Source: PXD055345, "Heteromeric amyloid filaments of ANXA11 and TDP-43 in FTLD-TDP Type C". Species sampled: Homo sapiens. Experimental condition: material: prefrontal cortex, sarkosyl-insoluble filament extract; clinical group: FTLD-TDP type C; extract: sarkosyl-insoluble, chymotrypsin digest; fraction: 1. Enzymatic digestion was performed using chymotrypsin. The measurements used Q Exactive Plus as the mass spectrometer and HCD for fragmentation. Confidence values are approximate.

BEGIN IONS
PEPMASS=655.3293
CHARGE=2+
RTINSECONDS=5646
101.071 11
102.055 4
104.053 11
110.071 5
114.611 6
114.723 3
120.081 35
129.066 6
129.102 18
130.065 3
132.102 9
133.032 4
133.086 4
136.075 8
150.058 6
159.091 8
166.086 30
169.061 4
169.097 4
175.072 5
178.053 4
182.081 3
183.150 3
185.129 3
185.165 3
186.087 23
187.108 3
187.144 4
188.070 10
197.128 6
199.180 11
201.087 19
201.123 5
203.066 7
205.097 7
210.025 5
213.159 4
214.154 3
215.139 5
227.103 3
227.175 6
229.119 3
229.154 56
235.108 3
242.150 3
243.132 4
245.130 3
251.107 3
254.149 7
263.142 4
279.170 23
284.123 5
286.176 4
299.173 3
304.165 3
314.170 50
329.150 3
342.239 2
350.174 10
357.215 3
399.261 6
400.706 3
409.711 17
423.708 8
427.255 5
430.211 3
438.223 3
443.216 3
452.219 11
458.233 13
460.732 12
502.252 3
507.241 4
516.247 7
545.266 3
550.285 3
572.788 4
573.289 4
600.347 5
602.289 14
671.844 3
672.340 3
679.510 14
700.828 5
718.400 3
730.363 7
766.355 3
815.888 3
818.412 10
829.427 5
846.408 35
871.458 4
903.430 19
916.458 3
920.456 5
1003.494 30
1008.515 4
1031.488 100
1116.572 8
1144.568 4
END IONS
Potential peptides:
- DSVRSGPFGQIF (prob. 50%)
- DSVRSGPFGQLF (prob. 50%)
Mass alone cannot separate the I and L versions.
Measured neutral mass: 1308.644 Da
Fragment assignments for the leading candidate:
101.071 immonium Q
120.081 immonium F
166.086 y1
175.072 a2
203.066 b2
279.170 y2
284.123 b3-H2O
299.173 internal GQI
350.174 b7(2+)
423.708 b8(2+)
430.211 internal PFGQ
443.216 b9-H2O(2+)
452.219 b9(2+)
458.233 b4
507.241 b10-H2O(2+)
516.247 b10(2+)
545.266 b5
572.788 b11(2+)
573.289 b11(2+) isotope
602.289 b6
818.412 a8
846.408 b8
903.430 b9
1003.494 a10
1008.515 y9
1031.488 b10
1116.572 a11
1144.568 b11